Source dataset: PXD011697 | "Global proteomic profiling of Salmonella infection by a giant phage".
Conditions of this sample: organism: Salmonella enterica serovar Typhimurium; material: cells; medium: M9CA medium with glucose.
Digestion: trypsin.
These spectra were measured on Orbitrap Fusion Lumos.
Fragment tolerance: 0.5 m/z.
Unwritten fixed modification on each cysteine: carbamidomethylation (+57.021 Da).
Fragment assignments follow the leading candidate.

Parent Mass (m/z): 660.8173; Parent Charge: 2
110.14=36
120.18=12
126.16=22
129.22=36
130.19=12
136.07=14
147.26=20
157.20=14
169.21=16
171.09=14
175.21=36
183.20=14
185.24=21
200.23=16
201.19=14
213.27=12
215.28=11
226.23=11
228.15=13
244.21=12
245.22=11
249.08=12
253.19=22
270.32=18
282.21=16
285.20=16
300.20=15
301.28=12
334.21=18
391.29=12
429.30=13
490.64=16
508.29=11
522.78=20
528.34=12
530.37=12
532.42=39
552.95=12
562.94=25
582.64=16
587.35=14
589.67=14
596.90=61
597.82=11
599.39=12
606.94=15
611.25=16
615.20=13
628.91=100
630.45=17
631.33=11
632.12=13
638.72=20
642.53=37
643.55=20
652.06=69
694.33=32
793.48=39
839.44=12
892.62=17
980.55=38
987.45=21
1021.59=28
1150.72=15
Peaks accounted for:
mz,ion
175.21,y1 +R
694.33,y6
793.48,y7 +V
892.62,y8 +V
1021.59,y9 +E
1150.72,y10 +E
171.09,b1 +[Acetyl]-K
300.20,b2 +E
429.30,b3 +E
528.34,b4 +V
157.20,y1-H2O
282.21,b2-H2O
599.39,a5
652.06,precursor-H2O^2
Best hit: [Acetyl]-KEEVVGAEMMR (about even, 40%)
Measured neutral mass: 1319.620 Da